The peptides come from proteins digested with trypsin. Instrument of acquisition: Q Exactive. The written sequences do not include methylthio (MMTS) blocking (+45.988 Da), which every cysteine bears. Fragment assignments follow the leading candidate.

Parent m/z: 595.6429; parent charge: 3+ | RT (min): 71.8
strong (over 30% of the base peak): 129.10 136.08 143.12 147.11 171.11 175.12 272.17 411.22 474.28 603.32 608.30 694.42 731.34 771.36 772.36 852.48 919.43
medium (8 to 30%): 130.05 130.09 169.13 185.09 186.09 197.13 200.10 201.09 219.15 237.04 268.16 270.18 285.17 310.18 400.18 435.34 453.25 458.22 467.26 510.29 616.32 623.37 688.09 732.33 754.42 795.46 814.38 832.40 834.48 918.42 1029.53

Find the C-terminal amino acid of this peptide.
Residue: lysine (K).

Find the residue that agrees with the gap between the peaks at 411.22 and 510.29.
Subtraction gives 99.07, which matches the residue mass of valine (V) (99.07).

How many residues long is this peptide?
It contains 17 residues.

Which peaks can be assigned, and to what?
{"147.11": "y1", "411.22": "y3", "510.29": "y4", "623.37": "y5", "795.46": "y7", "852.48": "y8", "285.17": "b3", "453.25": "b5", "616.32": "b6", "731.34": "b7", "832.40": "b8", "129.10": "y1-H2O", "130.09": "y1-NH3", "834.48": "y8-H2O", "814.38": "b8-H2O", "458.22": "b9-H2O^2", "136.08": "immonium Y"}

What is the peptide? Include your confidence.
AGRPAYDTTGTAIVYTK (very high, 98%)
Likely co-fragmented peptide: AVVFYSSASTR (2+), giving b2 171.11, y1 175.12, b3 270.18, y6 608.30, y7 771.36, y8 918.42